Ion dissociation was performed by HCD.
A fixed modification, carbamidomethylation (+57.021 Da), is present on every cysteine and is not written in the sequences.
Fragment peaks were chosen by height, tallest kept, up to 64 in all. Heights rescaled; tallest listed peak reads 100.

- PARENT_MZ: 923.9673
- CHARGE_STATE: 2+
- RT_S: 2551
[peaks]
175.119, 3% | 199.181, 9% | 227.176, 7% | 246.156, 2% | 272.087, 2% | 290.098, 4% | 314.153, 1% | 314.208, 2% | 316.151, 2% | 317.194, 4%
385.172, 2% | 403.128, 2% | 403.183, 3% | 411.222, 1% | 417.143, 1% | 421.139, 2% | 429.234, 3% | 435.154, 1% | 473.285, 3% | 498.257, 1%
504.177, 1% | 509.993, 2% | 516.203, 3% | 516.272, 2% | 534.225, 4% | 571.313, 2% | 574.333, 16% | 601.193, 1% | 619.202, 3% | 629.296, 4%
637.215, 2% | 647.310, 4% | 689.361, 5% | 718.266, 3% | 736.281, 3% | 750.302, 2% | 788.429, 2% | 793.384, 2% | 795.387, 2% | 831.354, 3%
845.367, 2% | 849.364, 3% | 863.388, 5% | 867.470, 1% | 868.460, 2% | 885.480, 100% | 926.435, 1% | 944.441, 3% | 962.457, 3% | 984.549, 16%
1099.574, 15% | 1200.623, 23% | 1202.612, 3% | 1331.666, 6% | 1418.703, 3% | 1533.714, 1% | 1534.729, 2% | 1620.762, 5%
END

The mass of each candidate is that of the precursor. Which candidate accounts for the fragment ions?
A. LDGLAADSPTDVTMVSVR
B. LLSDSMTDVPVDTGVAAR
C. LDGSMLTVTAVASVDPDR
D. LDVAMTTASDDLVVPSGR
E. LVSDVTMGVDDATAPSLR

B fits best. Per candidate, the matched b and y ions number 1 for A, 22 for B, 1 for C, 1 for D and 1 for E.

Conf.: very high, 99%
Identified fragments: y1 at 175.119; y2 at 246.156; y3 at 317.194; y5 at 473.285; y6 at 574.333; y7 at 689.361; y8 at 788.429; y9 at 885.480; y10 at 984.549; y11 at 1099.574; y12 at 1200.623; y13 at 1331.666; y14 at 1418.703; y15 at 1533.714; y16 at 1620.762; b2 at 227.176; b3 at 314.208; b4 at 429.234; b5 at 516.272; b6 at 647.310; b8 at 863.388; b9 at 962.457; y9-H2O at 867.470; y9-NH3 at 868.460; b4-H2O at 411.222; b5-H2O at 498.257; b6-H2O at 629.296; b8-H2O at 845.367; b9-H2O at 944.441; a2 at 199.181; int(SDS-H2O) at 272.087; int(SDS) at 290.098; int(LSD) at 316.151; int(LSDS) at 403.183; int(SDSM) at 421.139; int(DSMT) at 435.154; y15 iso1 at 1534.729